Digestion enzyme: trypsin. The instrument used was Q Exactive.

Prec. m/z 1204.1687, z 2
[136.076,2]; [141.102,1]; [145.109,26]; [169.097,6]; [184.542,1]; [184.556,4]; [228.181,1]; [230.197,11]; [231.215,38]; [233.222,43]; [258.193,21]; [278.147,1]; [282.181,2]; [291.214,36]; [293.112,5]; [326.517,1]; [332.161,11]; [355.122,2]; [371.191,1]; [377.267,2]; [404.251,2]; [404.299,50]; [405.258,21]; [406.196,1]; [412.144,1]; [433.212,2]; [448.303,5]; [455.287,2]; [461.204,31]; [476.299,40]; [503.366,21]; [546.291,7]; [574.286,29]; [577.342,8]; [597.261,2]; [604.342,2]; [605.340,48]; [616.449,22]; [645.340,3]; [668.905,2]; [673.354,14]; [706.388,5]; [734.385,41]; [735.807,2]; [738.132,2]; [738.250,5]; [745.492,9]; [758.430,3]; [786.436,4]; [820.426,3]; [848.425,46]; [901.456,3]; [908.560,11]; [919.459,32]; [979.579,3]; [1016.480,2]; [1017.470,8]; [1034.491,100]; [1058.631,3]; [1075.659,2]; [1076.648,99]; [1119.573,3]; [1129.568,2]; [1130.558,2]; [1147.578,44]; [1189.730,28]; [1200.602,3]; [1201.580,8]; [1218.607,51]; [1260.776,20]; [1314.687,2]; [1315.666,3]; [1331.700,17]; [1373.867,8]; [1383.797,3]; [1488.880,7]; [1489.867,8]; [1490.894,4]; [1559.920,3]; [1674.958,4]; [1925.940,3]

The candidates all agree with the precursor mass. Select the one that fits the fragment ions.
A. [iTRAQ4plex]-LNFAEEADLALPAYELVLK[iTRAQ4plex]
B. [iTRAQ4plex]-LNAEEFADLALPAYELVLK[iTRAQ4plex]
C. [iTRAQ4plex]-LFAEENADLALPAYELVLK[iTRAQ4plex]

Answer: C

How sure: 99%
Fragment ions: 136.08 (immonium Y), 141.10 (int. PA-CO), 145.11 (cleaved tag), 169.10 (int. PA), 230.20 (a(1)+), 258.19 (b(1)+), 282.18 (int. ALP), 291.21 (y(1)+), 293.11 (int. YE), 332.16 (int. PAY), 371.19 (int. ADLA), 377.27 (a(2)+), 404.30 (y(2)+), 405.26 (b(2)+), 406.20 (int. YEL), 448.30 (a(3)+), 455.29 (int. ELVL), 461.20 (int. PAYE), 476.30 (b(3)+), 503.37 (y(3)+), 574.29 (int. PAYEL), 577.34 (a(4)+), 605.34 (b(4)+), 616.45 (y(4)+), 673.35 (int. PAYELV), 706.39 (a(5)+), 734.39 (b(5)+), 745.49 (y(5)+), 820.43 (a(6)+), 848.43 (b(6)+), 901.46 (b(7)-H2O+), 908.56 (y(6)+), 919.46 (b(7)+), 979.58 (y(7)+), 1016.48 (b(8)-H2O+), 1017.47 (b(8)-NH3+), 1034.49 (b(8)+), 1058.63 (y(8)-H2O+), 1076.65 (y(8)+), 1119.57 (a(9)+), 1129.57 (b(9)-H2O+), 1130.56 (b(9)-NH3+), 1147.58 (b(9)+), 1189.73 (y(9)+), 1200.60 (b(10)-H2O+), 1201.58 (b(10)-NH3+), 1218.61 (b(10)+), 1260.78 (y(10)+), 1314.69 (b(11)-NH3+), 1331.70 (b(11)+), 1373.87 (y(11)+), 1488.88 (y(12)+), 1559.92 (y(13)+)